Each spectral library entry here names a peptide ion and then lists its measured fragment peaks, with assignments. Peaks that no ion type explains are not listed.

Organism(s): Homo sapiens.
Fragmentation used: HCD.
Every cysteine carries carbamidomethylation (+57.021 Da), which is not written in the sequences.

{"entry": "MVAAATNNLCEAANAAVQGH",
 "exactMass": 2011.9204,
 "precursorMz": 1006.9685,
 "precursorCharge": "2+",
 "mz": [104.0530, 110.0713, 156.0764, 186.0869, 203.1207, 213.0976, 231.1160, 302.1528, 323.1444, 324.1288, 341.1554, 342.1743, 345.1941, 373.1889, 416.2288, 440.2242, 444.2247, 511.2630, 527.2596, 582.2983, 696.3400, 756.3332, 767.3776, 838.4130, 886.4471, 967.4604, 1127.4869, 1240.5620, 1354.6213, 1468.6564, 1569.7047, 1640.7421],
 "intensity": [15, 28, 51, 30, 56, 53, 58, 68, 21, 25, 53, 18, 16, 43, 21, 49, 22, 51, 29, 35, 55, 15, 49, 43, 26, 44, 100, 39, 38, 40, 51, 30],
 "ion": ["M immonium", "H immonium", "y(1)", "int AN", "a(2)", "y(2)", "b(2)", "b(3)", "y(3)-H2O", "y(3)-NH3", "y(3)", "int NNL", "a(4)", "b(4)", "a(5)", "y(4)", "b(5)", "y(5)", "b(6)-H2O", "y(6)", "y(7)", "b(8)-NH3", "y(8)", "y(9)", "b(9)", "y(10)", "y(11)", "y(12)", "y(13)", "y(14)", "y(15)", "y(16)"]}
Confidence: 0.99

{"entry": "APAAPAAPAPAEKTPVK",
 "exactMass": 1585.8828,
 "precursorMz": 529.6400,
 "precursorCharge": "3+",
 "mz": [102.0555, 129.1025, 130.0865, 141.1023, 147.1128, 169.0973, 212.1388, 222.1238, 240.1343, 283.1763, 298.1397, 311.1714, 337.1869, 343.2346, 408.2244, 426.2323, 435.2588, 444.2807, 479.2618, 527.2834, 550.2997, 772.4609, 869.5096, 1037.6008],
 "intensity": [13, 100, 18, 54, 23, 86, 6, 10, 91, 13, 8, 25, 11, 14, 12, 9, 22, 6, 22, 11, 22, 9, 27, 23],
 "ion": ["E immonium", "y(1)-H2O", "y(1)-NH3", "a(2)", "y(1)", "b(2)", "a(3)", "b(3)-H2O", "b(3)", "a(4)", "int PAE", "b(4)", "int PAAP", "y(3)", "b(5)", "int PAEK", "y(8)(2+)", "y(4)", "b(6)", "int PAEKT", "b(7)", "y(7)", "y(8)", "y(10)"]}
Confidence: 0.90

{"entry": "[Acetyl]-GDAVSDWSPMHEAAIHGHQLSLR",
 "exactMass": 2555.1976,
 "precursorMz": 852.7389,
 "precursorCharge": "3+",
 "mz": [110.0714, 159.0916, 175.1187, 215.0658, 258.1079, 267.1071, 286.1026, 357.1779, 375.2345, 385.1707, 472.2044, 474.2601, 488.3195, 495.2014, 616.3764, 637.2722, 734.8903, 753.4352, 800.4166, 810.4561, 848.9363, 892.4531, 947.5147, 985.4918, 1043.0111, 1043.5071, 1060.5970, 1077.5167, 1078.0216, 1086.5229, 1131.6389, 1136.0540, 1202.6741, 1331.7184, 1468.7679],
 "intensity": [8, 5, 7, 16, 32, 3, 100, 4, 6, 31, 4, 4, 5, 3, 8, 6, 14, 10, 3, 33, 30, 15, 37, 17, 5, 9, 12, 4, 6, 21, 11, 4, 16, 10, 4],
 "ion": ["H immonium", "W immonium", "y(1)", "b(2)", "a(3)", "int HE", "b(3)", "a(4)", "y(3)", "b(4)", "b(5)", "y(8)(2+)", "y(4)", "int PMHE", "y(5)", "int PMHEAA", "y(13)(2+)", "y(6)", "y(14)(2+)", "y(7)", "y(15)(2+)", "y(16)(2+)", "y(8)", "y(17)(2+)", "y(18)(2+)", "y(18)(2+) iso1", "y(9)", "y(19)-H2O(2+)", "y(19)-H2O(2+) iso1", "y(19)(2+)", "y(10)", "y(20)(2+)", "y(11)", "y(12)", "y(13)"]}
Confidence: 0.99

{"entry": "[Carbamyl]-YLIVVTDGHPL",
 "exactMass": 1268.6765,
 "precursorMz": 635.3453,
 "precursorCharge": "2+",
 "mz": [110.0718, 136.0757, 179.0816, 185.1649, 199.1806, 207.0765, 213.1598, 227.1750, 229.1549, 302.1499, 310.1137, 320.1604, 411.1619, 423.2362, 433.2443, 532.3130, 538.2629, 639.3088, 738.3771, 837.4462, 950.5243],
 "intensity": [20, 20, 45, 27, 11, 100, 11, 11, 22, 26, 6, 98, 13, 9, 36, 9, 9, 24, 38, 47, 20],
 "ion": ["H immonium", "Y immonium", "a(1)", "int IV-CO", "int LI-CO", "b(1)", "int IV", "int LI", "y(2)", "b(2)-H2O", "int DGH", "b(2)", "int TDGH", "y(4)", "b(3)", "b(4)", "y(5)", "y(6)", "y(7)", "y(8)", "y(9)"]}
Confidence: 0.99

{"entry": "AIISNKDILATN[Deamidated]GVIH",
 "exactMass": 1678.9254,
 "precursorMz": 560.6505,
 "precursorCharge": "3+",
 "mz": [156.0768, 157.1337, 185.1287, 199.1806, 227.1751, 269.1609, 274.1031, 425.2509, 540.2787, 641.3263, 694.3541, 712.3635, 742.4096, 748.4111, 825.4446, 855.4918],
 "intensity": [89, 100, 47, 28, 15, 38, 14, 22, 46, 40, 16, 38, 52, 13, 20, 60],
 "ion": ["y(1)", "a(2)", "b(2)", "int II-CO", "int II", "y(2)", "int TN[Deamidated]G", "y(4)", "y(5)", "y(6)", "y(7)-H2O", "y(7)", "b(7)", "y(14)(2+)", "y(8)", "b(8)"]}
Confidence: 0.99